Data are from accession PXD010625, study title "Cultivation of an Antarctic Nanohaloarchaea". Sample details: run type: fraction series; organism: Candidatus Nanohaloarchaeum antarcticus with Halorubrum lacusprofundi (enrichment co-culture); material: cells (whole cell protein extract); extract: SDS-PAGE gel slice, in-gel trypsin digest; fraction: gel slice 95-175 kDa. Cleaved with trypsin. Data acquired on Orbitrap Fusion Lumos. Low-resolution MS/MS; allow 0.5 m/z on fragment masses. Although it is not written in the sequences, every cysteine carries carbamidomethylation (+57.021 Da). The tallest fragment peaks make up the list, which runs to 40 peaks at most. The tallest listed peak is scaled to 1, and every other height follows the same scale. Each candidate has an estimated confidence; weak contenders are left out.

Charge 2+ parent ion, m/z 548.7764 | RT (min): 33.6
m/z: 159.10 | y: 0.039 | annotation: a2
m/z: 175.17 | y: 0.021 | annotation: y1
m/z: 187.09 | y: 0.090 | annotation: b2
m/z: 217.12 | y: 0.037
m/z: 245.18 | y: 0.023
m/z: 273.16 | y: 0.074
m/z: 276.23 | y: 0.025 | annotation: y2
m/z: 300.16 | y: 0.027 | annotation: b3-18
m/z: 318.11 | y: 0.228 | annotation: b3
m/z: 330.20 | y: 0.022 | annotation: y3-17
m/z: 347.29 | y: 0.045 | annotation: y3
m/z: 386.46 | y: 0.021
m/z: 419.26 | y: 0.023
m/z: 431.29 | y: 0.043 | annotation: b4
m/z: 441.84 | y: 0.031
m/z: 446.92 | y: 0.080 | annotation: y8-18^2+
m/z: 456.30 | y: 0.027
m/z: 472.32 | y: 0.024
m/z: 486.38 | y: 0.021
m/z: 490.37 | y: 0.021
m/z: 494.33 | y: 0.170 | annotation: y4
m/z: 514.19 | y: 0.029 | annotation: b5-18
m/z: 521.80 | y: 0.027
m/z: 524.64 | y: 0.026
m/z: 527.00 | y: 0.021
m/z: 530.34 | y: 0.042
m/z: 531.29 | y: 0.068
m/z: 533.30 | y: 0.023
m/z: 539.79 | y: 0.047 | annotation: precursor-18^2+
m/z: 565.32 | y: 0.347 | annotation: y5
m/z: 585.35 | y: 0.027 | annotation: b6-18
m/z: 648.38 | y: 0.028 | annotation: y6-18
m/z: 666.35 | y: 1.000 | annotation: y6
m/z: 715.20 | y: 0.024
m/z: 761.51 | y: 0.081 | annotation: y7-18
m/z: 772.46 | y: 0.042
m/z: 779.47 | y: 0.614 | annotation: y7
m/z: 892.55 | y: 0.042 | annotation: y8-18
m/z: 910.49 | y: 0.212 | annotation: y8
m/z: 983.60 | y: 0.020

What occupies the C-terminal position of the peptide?
Arginine, R.

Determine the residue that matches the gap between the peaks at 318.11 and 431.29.
Peak-to-peak difference 113.18; matches leucine or isoleucine (L/I), residue mass 113.08.

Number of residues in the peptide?
Number of residues: 10.

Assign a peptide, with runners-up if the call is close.
1) DAMLTAFATR, 0.99

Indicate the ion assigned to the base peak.
m/z 666.35 corresponds to y6, i.e. the last 6 residues (TAFATR), charge 1+.

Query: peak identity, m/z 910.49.
The m/z 910.49 peak is y8, meaning the last 8 residues (MLTAFATR), charge 1+.